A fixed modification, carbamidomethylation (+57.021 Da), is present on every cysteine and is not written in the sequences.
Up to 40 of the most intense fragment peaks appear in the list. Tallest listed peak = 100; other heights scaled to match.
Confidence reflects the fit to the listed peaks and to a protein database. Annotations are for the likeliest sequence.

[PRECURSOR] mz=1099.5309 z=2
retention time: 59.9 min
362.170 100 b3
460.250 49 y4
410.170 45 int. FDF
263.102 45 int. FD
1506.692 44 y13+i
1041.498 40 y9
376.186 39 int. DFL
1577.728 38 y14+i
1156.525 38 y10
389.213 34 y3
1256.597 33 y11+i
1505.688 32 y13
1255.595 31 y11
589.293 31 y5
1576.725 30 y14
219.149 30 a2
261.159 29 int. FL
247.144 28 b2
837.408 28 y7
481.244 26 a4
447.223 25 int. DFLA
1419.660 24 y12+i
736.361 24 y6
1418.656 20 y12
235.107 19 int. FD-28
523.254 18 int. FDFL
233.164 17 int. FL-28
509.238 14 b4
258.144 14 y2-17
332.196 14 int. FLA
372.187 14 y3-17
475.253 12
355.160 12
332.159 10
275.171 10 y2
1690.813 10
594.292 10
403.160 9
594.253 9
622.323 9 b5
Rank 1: VFDFLASYVDGFTFEANQK (prob. 0.99)
Modified residues: none | Elemental formula: C104H144N22O31 | Share of listed intensity explained: 93% | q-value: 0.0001 | Source protein: Copper amine oxidase-like domain-containing protein (Cthe_1912, A3DGQ2) | Residues: 66-84 | Order taken from the database: V1-F2, G11-F12, Q18-K19

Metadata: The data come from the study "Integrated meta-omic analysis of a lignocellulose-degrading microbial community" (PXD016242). Proteins were cut into peptides with trypsin. The instrument was Q Exactive, and the fragmentation method was HCD.